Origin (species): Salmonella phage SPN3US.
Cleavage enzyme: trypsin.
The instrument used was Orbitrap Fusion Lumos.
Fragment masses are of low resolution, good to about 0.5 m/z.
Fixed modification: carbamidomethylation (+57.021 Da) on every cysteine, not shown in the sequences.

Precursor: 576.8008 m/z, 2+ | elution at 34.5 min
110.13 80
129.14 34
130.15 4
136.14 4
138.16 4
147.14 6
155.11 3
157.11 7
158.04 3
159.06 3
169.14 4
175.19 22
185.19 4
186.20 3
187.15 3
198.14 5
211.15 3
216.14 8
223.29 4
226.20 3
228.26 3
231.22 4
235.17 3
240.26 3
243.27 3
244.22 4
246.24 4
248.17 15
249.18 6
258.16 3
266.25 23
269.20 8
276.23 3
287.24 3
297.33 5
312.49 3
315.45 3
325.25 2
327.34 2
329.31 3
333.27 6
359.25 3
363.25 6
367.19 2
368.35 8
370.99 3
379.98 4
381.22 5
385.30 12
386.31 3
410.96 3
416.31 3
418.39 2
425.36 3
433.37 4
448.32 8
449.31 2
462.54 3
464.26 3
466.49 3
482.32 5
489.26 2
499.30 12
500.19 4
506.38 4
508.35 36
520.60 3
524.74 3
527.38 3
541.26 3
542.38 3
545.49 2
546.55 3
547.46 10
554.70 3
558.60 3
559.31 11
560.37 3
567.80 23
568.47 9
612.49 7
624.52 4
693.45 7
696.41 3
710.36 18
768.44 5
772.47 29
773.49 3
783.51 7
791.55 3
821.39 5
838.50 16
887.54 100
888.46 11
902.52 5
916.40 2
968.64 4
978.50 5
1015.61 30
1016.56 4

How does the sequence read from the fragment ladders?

Precursor: m/z 576.8008; charge: 2+; neutral mass: 1151.587 Da.

With water plus a proton (19.018) as the starting point, the y ladder from the C-terminus reads:
y1 175.19: +156.17 = R
y3 385.30: +210.11 = a gap, perhaps L/I + P
y4 499.30: +114.00 = N
y5 612.49: +113.19 = L/I
y6 772.47: +159.98 = C(+57.02)
y7 887.54: +115.07 = D
y8 1015.61: +128.07 = K/Q
Subtracting the last y ion from MH+: 136.98 = H

b ladder, starting at 1.007 for a proton, read from the N-terminus:
b2 266.25: +265.24 = a gap, perhaps H + K/Q
b3 381.22: +114.97 = D
b4 541.26: +160.04 = C(+57.02)
b6 768.44: +227.18 = a gap, perhaps A + R, or K/Q + V, or L/I + N
b8 978.50: +210.06 = a gap, perhaps L/I + P
Spacing between the final b ion and MH+ minus water: 156.08 = R

Reading, N- to C-terminus: H(K/Q)DCLN[210.06 Da]R (unresolved stretches are given as masses). Any L could be I.

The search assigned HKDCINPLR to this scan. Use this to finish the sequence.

210.06 = PL (calculated 210.137)
Total: 1151.587 Da calculated, 1151.587 Da from the precursor.

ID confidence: confident
Labelled peaks: 175.19 is y1, 385.30 is y3, 499.30 is y4, 612.49 is y5, 772.47 is y6, 887.54 is y7, 1015.61 is y8, 508.35 is y8 2+, 266.25 is b2, 381.22 is b3, 541.26 is b4, 768.44 is b6, 978.50 is b8, 482.32 is y4-NH3, 248.17 is b2-H2O, 363.25 is b3-H2O, 567.80 is prec-H2O 2+, 386.31 is y3 M+1, 500.19 is y4 M+1, 773.49 is y6 M+1, 888.46 is y7 M+1, 1016.56 is y8 M+1